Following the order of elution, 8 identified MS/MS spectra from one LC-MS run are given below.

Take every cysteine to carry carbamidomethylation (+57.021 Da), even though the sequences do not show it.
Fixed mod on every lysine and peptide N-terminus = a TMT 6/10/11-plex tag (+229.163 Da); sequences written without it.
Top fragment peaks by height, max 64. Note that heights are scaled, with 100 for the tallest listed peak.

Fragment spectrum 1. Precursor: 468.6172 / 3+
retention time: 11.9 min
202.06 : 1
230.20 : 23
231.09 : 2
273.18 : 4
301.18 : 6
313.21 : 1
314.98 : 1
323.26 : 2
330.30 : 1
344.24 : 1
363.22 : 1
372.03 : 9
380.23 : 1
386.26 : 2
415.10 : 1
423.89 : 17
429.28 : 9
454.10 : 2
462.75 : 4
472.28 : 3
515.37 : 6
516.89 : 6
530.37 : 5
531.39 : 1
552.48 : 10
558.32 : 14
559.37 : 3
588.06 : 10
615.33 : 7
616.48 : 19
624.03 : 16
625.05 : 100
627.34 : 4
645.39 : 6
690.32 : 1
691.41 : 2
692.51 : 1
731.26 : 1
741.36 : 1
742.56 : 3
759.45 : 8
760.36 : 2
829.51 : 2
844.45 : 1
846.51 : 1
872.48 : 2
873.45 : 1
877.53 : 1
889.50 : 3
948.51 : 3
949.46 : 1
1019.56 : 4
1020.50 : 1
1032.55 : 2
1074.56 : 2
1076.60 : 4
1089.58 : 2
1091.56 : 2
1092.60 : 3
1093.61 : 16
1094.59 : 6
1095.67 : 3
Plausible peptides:
- AAGESNLKR	99%
Peak identities: 273.18 [a1] | 301.18 [b1] | 423.89 [y5^2+] | 429.28 [b3] | 462.75 [prec-H2O^3+] | 515.37 [y2-NH3] | 516.89 [y7^2+] | 552.48 [y8^2+] | 558.32 [b4] | 559.37 [b4 isotope] | 615.33 [b8^2+] | 759.45 [y4 or b6] | 872.48 [b7] | 873.45 [b7 isotope]

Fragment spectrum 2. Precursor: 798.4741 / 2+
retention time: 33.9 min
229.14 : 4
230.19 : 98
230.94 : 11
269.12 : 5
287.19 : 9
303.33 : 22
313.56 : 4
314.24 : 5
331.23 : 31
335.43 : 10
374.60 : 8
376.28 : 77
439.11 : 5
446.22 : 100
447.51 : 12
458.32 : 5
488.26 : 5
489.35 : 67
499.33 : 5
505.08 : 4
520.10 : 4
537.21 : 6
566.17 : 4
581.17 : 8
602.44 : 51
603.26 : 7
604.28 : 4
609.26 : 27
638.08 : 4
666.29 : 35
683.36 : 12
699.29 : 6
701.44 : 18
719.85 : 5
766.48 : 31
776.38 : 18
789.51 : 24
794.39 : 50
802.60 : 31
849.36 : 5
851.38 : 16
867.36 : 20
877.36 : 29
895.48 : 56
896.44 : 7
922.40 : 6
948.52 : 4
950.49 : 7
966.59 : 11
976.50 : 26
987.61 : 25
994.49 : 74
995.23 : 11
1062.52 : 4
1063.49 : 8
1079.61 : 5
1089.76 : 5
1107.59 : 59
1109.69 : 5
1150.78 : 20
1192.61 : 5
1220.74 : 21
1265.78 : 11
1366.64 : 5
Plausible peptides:
- TDYGQTVIIK	99%
Peak identities: 303.33 [a1] | 331.23 [b1] | 376.28 [y1] | 446.22 [b2] | 489.35 [y2] | 581.17 [a3] | 602.44 [y3] | 603.26 [y3 isotope] | 609.26 [b3] | 666.29 [b4] | 701.44 [y4] | 776.38 [b5-H2O] | 789.51 [prec-H2O^2+] | 794.39 [b5] | 802.60 [y5] | 877.36 [b6-H2O] | 895.48 [b6] | 896.44 [b6 isotope] | 966.59 [a7] | 976.50 [b7-H2O] | 987.61 [y7] | 994.49 [b7] | 1079.61 [a8] | 1107.59 [b8] | 1150.78 [y8] | 1192.61 [a9] | 1220.74 [b9] | 1265.78 [y9]

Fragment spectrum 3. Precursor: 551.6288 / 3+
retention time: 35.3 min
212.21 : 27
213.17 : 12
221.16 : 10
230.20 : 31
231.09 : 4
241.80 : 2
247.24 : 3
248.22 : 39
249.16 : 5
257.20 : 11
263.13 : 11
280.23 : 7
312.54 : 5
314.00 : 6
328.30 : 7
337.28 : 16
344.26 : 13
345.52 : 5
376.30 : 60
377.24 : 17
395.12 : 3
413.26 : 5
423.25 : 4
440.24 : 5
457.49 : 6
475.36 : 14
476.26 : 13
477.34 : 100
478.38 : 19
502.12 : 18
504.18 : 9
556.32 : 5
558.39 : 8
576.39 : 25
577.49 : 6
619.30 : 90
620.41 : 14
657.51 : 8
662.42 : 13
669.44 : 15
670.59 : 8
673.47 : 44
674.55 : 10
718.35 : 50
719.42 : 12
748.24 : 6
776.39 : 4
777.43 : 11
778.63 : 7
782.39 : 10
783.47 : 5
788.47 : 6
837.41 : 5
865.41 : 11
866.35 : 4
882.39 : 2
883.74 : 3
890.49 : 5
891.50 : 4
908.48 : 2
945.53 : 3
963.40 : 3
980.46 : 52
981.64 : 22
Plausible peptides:
- NCDVFDPVTK	99%
Peak identities: 337.28 [y4^2+] | 344.26 [b1] | 376.30 [y1] | 377.24 [y1 isotope] | 477.34 [y2] | 478.38 [y2 isotope] | 504.18 [b2] | 558.39 [y3-H2O] | 576.39 [y3] | 577.49 [y3 isotope] | 619.30 [b3] | 620.41 [b3 isotope] | 673.47 [y4] | 674.55 [y4 isotope] | 718.35 [b4] | 719.42 [b4 isotope] | 788.47 [y5] | 865.41 [b5] | 866.35 [b5 isotope] | 963.40 [b6-NH3] | 980.46 [b6] | 981.64 [b6 isotope]

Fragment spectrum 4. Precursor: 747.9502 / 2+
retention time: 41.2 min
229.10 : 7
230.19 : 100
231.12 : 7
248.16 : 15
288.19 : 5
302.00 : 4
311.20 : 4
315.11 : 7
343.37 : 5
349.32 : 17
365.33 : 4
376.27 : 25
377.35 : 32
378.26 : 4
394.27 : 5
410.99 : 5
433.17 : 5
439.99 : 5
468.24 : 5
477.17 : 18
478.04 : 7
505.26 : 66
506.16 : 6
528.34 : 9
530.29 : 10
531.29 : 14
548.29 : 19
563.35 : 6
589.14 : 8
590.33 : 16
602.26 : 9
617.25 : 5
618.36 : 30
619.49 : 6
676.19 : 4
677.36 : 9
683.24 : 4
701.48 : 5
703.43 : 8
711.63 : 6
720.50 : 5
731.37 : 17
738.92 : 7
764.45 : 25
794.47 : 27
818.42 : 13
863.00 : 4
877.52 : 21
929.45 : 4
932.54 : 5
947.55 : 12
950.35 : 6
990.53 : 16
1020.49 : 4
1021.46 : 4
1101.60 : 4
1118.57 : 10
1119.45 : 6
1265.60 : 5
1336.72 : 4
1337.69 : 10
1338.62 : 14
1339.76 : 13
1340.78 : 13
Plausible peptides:
- FQIISEATK	99%
Peak identities: 349.32 [a1] | 376.27 [y1] | 377.35 [b1] | 378.26 [b1 isotope] | 477.17 [a2 or y2] | 505.26 [b2] | 506.16 [b2 isotope] | 530.29 [y3-H2O] | 531.29 [y3-NH3] | 548.29 [y3] | 590.33 [a3] | 618.36 [b3] | 619.49 [b3 isotope] | 677.36 [y4] | 703.43 [a4] | 731.37 [b4] | 738.92 [prec-H2O^2+] | 764.45 [y5] | 818.42 [b5] | 877.52 [y6] | 929.45 [b6-H2O] | 947.55 [b6] | 990.53 [y7] | 1118.57 [y8]

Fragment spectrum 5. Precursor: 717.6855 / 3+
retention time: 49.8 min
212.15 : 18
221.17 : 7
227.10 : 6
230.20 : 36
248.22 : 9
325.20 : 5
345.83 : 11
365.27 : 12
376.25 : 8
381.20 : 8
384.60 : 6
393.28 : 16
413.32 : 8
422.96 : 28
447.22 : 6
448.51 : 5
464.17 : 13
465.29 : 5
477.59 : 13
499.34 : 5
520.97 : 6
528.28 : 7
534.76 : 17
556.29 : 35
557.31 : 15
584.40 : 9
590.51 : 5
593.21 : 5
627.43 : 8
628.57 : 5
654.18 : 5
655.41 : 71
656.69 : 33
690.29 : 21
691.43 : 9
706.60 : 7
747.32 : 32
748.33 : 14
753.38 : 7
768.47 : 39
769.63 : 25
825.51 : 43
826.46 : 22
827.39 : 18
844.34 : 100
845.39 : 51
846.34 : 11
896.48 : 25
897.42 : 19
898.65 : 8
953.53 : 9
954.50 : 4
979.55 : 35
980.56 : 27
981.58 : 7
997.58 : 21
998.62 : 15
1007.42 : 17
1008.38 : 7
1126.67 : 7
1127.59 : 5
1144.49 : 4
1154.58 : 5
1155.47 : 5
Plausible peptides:
- YYVLGATFYPGPECER	99%
Peak identities: 345.83 [y5^2+] | 365.27 [a1] | 393.28 [b1] | 422.96 [y7^2+] | 447.22 [y3-NH3] | 464.17 [y3] | 465.29 [y3 isotope] | 528.28 [a2] | 556.29 [b2] | 557.31 [b2 isotope] | 593.21 [y4] | 627.43 [a3] | 655.41 [b3] | 690.29 [y5] | 691.43 [y5 isotope] | 747.32 [y6] | 748.33 [y6 isotope] | 768.47 [b4] | 825.51 [b5] | 826.46 [b5 isotope] | 844.34 [y7] | 845.39 [y7 isotope] | 896.48 [b6] | 979.55 [b7-H2O] | 980.56 [b7-H2O isotope] | 997.58 [b7] | 998.62 [b7 isotope] | 1007.42 [y8] | 1008.38 [y8 isotope] | 1126.67 [b8-H2O] | 1127.59 [b8-H2O isotope] | 1144.49 [b8] | 1154.58 [y9] | 1155.47 [y9 isotope]

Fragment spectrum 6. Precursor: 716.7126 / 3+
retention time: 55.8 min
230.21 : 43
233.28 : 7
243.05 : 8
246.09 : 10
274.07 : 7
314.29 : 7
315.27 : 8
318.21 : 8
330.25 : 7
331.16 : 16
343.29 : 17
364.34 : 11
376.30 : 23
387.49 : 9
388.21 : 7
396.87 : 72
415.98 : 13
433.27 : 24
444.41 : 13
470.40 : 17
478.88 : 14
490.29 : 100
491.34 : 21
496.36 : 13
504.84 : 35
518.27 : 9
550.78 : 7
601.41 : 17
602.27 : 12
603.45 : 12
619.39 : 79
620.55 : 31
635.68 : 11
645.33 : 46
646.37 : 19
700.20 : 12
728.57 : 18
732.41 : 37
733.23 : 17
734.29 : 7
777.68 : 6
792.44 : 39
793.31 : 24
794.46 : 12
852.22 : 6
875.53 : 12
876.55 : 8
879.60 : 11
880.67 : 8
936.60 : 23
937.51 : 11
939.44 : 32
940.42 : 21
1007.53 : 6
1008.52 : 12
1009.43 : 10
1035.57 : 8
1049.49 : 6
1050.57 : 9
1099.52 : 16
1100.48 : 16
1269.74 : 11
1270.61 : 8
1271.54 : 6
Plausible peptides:
- ITSNM(ox)FCLGFLEGGK	99%
Peak identities: 315.27 [a1] | 343.29 [b1] | 376.30 [y1] | 396.87 [b5^2+] | 433.27 [y2] | 444.41 [b2] | 470.40 [b6^2+] | 490.29 [y3] | 491.34 [y3 isotope] | 601.41 [y4-H2O] | 619.39 [y4] | 620.55 [y4 isotope] | 635.68 [b9^2+] | 645.33 [b4] | 646.37 [b4 isotope] | 732.41 [y5] | 733.23 [y5 isotope] | 792.44 [b5] | 793.31 [b5 isotope] | 879.60 [y6] | 880.67 [y6 isotope] | 936.60 [y7] | 937.51 [y7 isotope] | 939.44 [b6] | 940.42 [b6 isotope] | 1049.49 [y8] | 1099.52 [b7] | 1269.74 [b9] | 1270.61 [b9 isotope]

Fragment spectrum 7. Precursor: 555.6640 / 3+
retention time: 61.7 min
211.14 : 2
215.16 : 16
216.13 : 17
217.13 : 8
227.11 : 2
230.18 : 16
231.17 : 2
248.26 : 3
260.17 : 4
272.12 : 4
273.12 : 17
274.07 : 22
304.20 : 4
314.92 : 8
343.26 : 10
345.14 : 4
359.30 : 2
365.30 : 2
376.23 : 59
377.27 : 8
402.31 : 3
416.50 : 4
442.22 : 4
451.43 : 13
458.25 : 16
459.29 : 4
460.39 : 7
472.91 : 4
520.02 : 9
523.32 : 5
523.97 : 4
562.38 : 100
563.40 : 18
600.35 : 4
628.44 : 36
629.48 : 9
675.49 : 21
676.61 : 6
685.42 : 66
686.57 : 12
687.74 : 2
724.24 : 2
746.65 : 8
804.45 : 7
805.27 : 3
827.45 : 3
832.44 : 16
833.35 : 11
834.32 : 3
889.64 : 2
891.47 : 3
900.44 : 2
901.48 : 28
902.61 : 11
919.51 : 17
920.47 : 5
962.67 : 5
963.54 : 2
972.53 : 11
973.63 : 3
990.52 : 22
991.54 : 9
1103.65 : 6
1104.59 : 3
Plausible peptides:
- IDVAGFSALWK	99%
Peak identities: 314.92 [b4^2+] | 343.26 [b1] | 359.30 [y1-NH3] | 376.23 [y1] | 377.27 [y1 isotope] | 451.43 [b7-H2O^2+] | 458.25 [b2] | 459.29 [b2 isotope] | 460.39 [b7^2+] | 562.38 [y2] | 563.40 [y2 isotope] | 600.35 [a4] | 628.44 [b4] | 629.48 [b4 isotope] | 675.49 [y3] | 676.61 [y3 isotope] | 685.42 [b5] | 686.57 [b5 isotope] | 832.44 [b6] | 833.35 [b6 isotope] | 901.48 [b7-H2O] | 902.61 [b7-H2O isotope] | 919.51 [b7] | 920.47 [b7 isotope] | 972.53 [b8-H2O] | 973.63 [b8-H2O isotope] | 990.52 [b8] | 991.54 [b8 isotope] | 1103.65 [b9] | 1104.59 [b9 isotope]

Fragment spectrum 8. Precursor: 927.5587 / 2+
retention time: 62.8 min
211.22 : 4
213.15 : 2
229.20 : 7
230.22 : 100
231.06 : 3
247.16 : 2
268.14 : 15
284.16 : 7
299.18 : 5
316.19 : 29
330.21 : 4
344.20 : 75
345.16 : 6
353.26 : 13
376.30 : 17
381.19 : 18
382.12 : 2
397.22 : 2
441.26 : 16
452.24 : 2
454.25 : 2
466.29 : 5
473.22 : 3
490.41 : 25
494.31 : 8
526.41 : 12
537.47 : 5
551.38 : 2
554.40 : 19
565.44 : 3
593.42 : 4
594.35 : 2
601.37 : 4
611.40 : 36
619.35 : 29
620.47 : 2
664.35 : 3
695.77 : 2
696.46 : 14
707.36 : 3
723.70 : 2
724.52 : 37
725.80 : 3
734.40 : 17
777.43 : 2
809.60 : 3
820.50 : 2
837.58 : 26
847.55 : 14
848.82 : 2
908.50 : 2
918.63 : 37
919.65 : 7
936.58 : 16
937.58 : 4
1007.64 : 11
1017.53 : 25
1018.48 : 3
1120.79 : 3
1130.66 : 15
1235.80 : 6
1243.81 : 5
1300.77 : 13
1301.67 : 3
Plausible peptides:
- NPLGLIVALDENK	99%
Peak identities: 316.19 [a1] | 344.20 [b1] | 376.30 [y1] | 441.26 [b2] | 473.22 [y2-NH3] | 490.41 [y2] | 526.41 [a3] | 537.47 [b3-NH3] | 554.40 [b3] | 593.42 [b4-H2O] | 601.37 [y3-H2O] | 611.40 [b4] | 619.35 [y3] | 620.47 [y3 isotope] | 696.46 [a5] | 724.52 [b5] | 734.40 [y4] | 809.60 [a6] | 820.50 [b6-NH3] | 837.58 [b6] | 847.55 [y5] | 936.58 [b7] | 937.58 [b7 isotope] | 1007.64 [b8] | 1017.53 [y7] | 1018.48 [y7 isotope] | 1120.79 [b9] | 1130.66 [y8] | 1235.80 [b10] | 1243.81 [y9] | 1300.77 [y10] | 1301.67 [y10 isotope]

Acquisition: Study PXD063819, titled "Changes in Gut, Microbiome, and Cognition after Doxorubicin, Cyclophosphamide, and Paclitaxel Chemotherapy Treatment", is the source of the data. The biological material was derived from Mus musculus. Protein reduced, alkylated, chloroform/methanol extracted, trypsin digested, TMT 10-plex labelled and pooled; high-pH reversed-phase fractionation into 18 super-fractions; nanoLC C18 on Orbitrap Eclipse with SPS-MS3 reporter quantification. The digest was prepared with trypsin. Instrument of acquisition: Orbitrap Eclipse. Fragment m/z values are accurate only to about 0.5.